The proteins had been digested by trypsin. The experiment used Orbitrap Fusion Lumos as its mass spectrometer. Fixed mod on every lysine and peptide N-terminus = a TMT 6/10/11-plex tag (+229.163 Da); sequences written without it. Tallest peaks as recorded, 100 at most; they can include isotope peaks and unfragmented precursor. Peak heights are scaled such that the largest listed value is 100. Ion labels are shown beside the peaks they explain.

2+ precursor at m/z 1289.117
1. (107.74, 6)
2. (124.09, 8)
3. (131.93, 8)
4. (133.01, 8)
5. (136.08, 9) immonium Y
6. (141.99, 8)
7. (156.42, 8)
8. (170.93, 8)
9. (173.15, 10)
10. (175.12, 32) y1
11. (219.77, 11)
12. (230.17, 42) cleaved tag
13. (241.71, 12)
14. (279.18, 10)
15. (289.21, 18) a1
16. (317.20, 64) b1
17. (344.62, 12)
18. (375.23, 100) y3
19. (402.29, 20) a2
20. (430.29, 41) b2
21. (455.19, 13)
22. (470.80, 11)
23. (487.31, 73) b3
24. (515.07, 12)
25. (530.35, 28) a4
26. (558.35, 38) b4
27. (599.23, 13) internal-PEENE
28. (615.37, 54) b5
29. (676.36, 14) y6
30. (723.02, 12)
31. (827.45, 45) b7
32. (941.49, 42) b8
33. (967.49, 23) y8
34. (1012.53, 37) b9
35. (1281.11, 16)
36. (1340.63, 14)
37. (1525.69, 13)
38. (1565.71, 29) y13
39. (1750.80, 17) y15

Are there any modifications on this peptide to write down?
Negative.

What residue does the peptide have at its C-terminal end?
R, that is, arginine.

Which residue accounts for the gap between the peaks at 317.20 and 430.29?
The distance between the peaks is 113.09, which fits the residue mass of leucine or isoleucine (L/I), 113.08.

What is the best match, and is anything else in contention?
SLGAGPDNAPEENEYQSVDSIR (99%)

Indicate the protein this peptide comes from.
Mitochondrial antiviral-signaling protein (MAVS, A0A8C0RRB2), residues 436 to 457.

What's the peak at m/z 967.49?
The ion y8 accounts for m/z 967.49: the last 8 residues (YQSVDSIR), charge 1+.